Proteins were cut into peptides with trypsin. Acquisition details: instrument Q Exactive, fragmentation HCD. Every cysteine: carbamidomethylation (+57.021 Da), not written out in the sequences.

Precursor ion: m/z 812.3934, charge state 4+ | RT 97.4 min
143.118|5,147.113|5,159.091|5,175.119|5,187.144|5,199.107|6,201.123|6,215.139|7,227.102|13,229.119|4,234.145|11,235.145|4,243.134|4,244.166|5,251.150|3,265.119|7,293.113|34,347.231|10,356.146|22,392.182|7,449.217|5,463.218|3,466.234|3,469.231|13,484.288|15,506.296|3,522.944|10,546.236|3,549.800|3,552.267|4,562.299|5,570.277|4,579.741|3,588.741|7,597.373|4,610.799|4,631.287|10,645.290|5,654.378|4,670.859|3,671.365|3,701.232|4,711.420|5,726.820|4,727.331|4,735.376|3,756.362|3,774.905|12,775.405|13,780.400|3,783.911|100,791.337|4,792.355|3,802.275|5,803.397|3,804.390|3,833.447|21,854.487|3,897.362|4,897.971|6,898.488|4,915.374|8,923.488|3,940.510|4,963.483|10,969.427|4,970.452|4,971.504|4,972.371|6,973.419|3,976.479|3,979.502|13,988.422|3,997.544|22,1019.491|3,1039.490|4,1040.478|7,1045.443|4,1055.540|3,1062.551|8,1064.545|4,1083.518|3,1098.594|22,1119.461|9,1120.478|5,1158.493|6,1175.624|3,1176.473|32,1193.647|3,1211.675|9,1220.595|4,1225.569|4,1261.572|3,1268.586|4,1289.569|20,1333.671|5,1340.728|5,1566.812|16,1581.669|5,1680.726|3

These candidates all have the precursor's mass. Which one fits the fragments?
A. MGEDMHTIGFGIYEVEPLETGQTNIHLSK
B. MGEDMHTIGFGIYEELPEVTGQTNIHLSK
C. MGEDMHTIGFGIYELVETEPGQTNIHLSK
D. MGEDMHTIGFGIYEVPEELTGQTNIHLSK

Answer D: MGEDMHTIGFGIYEVPEELTGQTNIHLSK. Matches among the b and y ions: 32 for A, 26 for B, 24 for C and 34 for D.

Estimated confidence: 99%
What each peak is: 147.113 y1 | 234.145 y2 | 347.231 y3 | 484.288 y4 | 597.373 y5 | 711.420 y6 | 940.510 y8 | 997.544 y9 | 1098.594 y10 | 549.800 y10^2 | 1211.675 y11 | 1340.728 y12 | 670.859 y12^2 | 735.376 y13^2 | 1566.812 y14 | 783.911 y14^2 | 522.944 y14^3 | 833.447 y15^2 | 897.971 y16^2 | 979.502 y17^2 | 1064.545 y19^2 | 701.232 b6 | 802.275 b7 | 915.374 b8 | 1119.461 b10 | 1176.473 b11 | 588.741 b11^2 | 1289.569 b12 | 645.290 b12^2 | 726.820 b13^2 | 1581.669 b14 | 791.337 b14^2 | 1680.726 b15 | 1268.586 b23^2 | 923.488 y8-NH3 | 1193.647 y11-H2O | 774.905 y14-H2O^2 | 775.405 y14-NH3^2 | 1055.540 y19-H2O^2 | 1333.671 y24-NH3^2 | 897.362 b8-H2O | 1158.493 b11-H2O | 579.741 b11-H2O^2 | 1261.572 a12 | 187.144 int. TI-CO | 199.107 int. PE-CO | 201.123 int. LS | 215.139 int. TI | 227.102 int. PE | 229.119 int. EV | 243.134 int. EL | 251.150 int. IH | 265.119 int. YE-CO | 293.113 int. YE | 356.146 int. PEE | 392.182 int. YEV | 463.218 int. GIYE | 469.231 int. PEEL | 570.277 int. PEELT | 671.365 y12^2 iso1